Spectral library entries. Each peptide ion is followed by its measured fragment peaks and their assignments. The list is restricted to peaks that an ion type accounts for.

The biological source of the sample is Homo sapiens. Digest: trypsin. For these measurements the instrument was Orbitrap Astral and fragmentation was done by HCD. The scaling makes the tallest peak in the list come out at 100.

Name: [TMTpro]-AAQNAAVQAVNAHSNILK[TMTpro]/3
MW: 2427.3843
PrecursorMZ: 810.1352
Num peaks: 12
110.071 42 imm. H
376.255 37 b1
447.288 23 b2
451.320 41 y1
564.402 19 y2
575.347 28 b3
677.485 14 y3
689.397 14 b4
760.421 23 b5
831.465 100 b6
878.560 18 y5
930.539 22 b7
ID confidence: almost certain